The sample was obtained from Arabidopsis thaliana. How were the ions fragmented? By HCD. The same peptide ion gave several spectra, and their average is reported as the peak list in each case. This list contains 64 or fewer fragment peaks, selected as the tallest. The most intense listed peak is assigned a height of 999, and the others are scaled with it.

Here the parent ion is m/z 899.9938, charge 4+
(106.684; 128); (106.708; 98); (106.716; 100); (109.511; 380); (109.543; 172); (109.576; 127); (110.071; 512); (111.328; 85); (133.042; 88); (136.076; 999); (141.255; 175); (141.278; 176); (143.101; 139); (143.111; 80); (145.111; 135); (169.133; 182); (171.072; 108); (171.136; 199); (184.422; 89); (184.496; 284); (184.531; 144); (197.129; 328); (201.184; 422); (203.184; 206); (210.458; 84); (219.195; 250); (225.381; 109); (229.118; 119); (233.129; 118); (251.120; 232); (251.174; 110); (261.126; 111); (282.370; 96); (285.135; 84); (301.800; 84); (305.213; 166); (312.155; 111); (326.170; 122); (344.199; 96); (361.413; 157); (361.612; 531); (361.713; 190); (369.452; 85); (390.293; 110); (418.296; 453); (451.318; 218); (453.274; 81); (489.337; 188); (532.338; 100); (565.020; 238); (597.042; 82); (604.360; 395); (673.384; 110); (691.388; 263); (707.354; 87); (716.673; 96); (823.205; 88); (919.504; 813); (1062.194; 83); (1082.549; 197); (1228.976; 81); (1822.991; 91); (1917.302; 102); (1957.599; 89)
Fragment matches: 451.318 is y1 +K[iTRAQ8plex], 418.296 is b1 +[iTRAQ8plex]-L, 489.337 is b2 +A, 604.360 is b3 +D, 691.388 is b4 +S, 919.504 is b6 +LD, 673.384 is b4-H2O, 326.170 is int PLD, 344.199 is int PVF, 110.071 is imm. H, 133.042 is imm. C(cam), 136.076 is imm. Y, 305.213 is tag ion
Possible sequences:
#1 [iTRAQ8plex]-LADSLDYIIDTVPVFHPLDPYLAC[Carbamidomethyl]LK[iTRAQ8plex], strong
Share of listed intensity explained: 36%
Bond coverage: 6 of 25
Protein match: Cinnamyl alcohol dehydrogenase 4 (CAD4, P48523)
Residues: 242-267